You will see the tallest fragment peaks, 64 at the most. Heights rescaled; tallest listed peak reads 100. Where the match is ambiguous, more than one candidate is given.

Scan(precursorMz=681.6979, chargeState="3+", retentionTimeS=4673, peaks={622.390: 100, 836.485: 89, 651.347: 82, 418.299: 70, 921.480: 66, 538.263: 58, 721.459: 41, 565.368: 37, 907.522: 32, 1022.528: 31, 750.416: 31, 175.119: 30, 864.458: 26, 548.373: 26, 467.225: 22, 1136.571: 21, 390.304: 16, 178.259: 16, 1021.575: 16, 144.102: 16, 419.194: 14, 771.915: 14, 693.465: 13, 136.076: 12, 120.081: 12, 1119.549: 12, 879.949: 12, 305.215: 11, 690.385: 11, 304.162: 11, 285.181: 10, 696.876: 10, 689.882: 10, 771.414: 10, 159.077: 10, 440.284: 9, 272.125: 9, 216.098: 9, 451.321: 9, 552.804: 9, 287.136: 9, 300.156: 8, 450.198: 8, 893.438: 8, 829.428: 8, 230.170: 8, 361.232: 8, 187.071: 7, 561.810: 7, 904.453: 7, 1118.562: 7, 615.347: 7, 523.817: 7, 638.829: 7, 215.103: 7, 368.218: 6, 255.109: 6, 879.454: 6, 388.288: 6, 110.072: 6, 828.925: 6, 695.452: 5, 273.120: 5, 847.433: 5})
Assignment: [+304.2071]-IFGVDANTGNVLAYER
Estimated confidence: almost certain, 99%
Molecular formula: C85[13C]7H144N22[15N]2O28
Bond coverage: 15 of 15
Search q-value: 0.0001
Source protein: Cadherin-5 (Cdh5, P55284)
Protein positions: 90-105
Species: Mus musculus
Residues whose order the peaks leave open: none
Annotation:
Imm-F 120.081
Imm-Y 136.076
int(TG) 159.077
y1 175.119
int(DA) 187.071
int(VD) 215.103
int(NT) 216.098
int(NTG-H2O) 255.109
int(GVD) 272.125
int(NTG) 273.120
y2-NH3 287.136
y2 304.162
tag ion 305.215
a1 390.304
b1 418.299
int(FGVD) 419.194
y3-NH3 450.198
y3 467.225
y4 538.263
b2 565.368
b3 622.390
y5 651.347
a4 693.465
b4 721.459
y6 750.416
b5 836.485
y7-NH3 847.433
y7 864.458
y8-NH3 904.453
b6 907.522
y8 921.480
y9 1022.528
y10-H2O 1118.562
y10-NH3 1119.549
y10 1136.571

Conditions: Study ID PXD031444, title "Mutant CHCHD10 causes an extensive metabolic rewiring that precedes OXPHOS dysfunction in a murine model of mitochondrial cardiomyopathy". Organism: Mus musculus. Sample conditions: material: heart. The digestion used trypsin. Instrument: Orbitrap Fusion Lumos; fragmentation: HCD.